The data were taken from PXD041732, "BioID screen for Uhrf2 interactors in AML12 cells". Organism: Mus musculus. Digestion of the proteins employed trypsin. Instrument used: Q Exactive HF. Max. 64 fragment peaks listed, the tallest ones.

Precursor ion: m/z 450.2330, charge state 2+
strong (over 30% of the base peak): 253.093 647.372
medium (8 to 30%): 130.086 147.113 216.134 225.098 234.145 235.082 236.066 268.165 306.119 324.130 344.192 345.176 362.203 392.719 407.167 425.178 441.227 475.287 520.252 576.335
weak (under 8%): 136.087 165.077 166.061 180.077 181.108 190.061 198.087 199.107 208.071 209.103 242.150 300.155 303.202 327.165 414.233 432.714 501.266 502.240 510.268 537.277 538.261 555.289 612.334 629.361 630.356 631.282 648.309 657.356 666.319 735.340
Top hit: DHATLQSK, 0.99
Modified residues: none
Precursor mass error: +0.7 ppm
Matched intensity: 82%
Backbone bonds with an ion: 7 of 7
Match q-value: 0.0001
Protein match: Proliferation marker protein Ki-67 (Mki67, E9PVX6)
Neutral mass: 898.451 Da
Order taken from the database: none
Fragment matches: y1 = 147.113 | y2 = 234.145 | y3 = 362.203 | y4 = 475.287 | y5 = 576.335 | y6 = 647.372 | y7^2+ = 392.719 | b2 = 253.093 | b3 = 324.130 | b4 = 425.178 | b5 = 538.261 | b6 = 666.319 | y1-NH3 = 130.086 | y2-H2O = 216.134 | y3-H2O = 344.192 | y3-NH3 = 345.176 | y6-H2O = 629.361 | b2-H2O = 235.082 | b3-H2O = 306.119 | b4-H2O = 407.167 | b5-H2O = 520.252 | b6-H2O = 648.309 | b7-H2O = 735.340 | a2 = 225.098 | a5 = 510.268 | precursor-H2O^2+ = 441.227 | internal-HA-CO = 181.108 | internal-HA = 209.103 | internal-LQ = 242.150 | internal-ATLQ = 414.233